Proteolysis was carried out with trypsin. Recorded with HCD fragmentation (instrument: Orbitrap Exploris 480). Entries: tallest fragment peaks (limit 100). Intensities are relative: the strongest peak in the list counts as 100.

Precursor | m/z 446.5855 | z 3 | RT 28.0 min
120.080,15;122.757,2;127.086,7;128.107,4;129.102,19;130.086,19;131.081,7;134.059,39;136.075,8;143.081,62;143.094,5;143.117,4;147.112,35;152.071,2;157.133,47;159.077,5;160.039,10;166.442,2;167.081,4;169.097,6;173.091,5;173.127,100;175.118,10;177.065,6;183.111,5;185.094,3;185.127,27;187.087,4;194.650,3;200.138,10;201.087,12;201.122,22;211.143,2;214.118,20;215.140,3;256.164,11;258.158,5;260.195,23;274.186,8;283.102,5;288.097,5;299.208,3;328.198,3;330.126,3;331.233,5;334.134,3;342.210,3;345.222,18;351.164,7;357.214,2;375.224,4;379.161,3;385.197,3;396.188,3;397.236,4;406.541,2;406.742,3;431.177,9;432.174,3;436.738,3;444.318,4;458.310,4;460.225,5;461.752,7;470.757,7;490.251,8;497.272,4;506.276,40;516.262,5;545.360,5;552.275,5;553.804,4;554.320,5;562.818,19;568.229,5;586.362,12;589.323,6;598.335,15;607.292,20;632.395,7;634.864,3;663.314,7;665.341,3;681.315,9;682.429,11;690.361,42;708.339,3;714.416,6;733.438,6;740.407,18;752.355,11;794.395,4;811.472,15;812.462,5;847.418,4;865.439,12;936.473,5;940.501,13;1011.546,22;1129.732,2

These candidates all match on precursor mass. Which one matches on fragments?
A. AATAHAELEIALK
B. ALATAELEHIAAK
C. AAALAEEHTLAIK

C.

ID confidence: 99%
Fragment ions: 129.10 -> y1-H2O, 130.09 -> y1-NH3, 143.08 -> b2, 147.11 -> y1, 214.12 -> b3, 256.16 -> int AAL, 260.20 -> y2, 330.13 -> int AEE, 331.23 -> y3, 397.24 -> y7-H2O(2+), 444.32 -> y4, 461.75 -> y8-H2O(2+), 470.76 -> y8(2+), 497.27 -> y9-H2O(2+), 506.28 -> y9(2+), 545.36 -> y5, 562.82 -> y10(2+), 598.34 -> y11(2+), 682.43 -> y6, 811.47 -> y7, 940.50 -> y8, 1011.55 -> y9